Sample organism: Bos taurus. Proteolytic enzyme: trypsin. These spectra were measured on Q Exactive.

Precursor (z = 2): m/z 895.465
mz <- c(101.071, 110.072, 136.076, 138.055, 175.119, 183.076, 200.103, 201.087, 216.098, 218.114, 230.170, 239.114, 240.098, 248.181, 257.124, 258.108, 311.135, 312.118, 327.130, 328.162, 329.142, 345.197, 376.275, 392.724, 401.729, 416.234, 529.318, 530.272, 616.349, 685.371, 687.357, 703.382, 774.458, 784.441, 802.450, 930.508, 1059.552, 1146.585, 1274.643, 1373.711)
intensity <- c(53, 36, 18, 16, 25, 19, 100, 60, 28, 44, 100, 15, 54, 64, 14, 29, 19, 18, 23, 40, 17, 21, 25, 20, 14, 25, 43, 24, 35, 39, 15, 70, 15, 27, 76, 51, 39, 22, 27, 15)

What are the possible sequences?
1. (+229.16)-DALSSVQESQVAQQA: near certain

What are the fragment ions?
  230.170 tag ion
  200.103 y(2)-18
  802.450 b(6)
  703.382 b(5)
  201.087 y(2)-17
  240.098 internal QE-18
  101.071 imm. Q
  930.508 b(7)
  218.114 y(2)
  529.318 b(3)
  328.162 y(3)-18
  685.371 b(5)-18
  1059.552 b(8)
  616.349 b(4)
  258.108 internal QE
  216.098 internal SQ
  1274.643 b(10)
  784.441 b(6)-18
  416.234 b(2)
  1146.585 b(9)
  345.197 b(1)
  329.142 y(3)-17
  1373.711 b(11)
  774.458 a(6)
  257.124 internal QQ

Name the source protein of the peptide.
Apolipoprotein C-III (APOC3, P19035), residues 45 to 59.

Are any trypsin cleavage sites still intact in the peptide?
Missed cleavages: none.

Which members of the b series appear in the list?
b1, b2, b3, b4, b5, b6, b7, b8, b9, b10 and b11.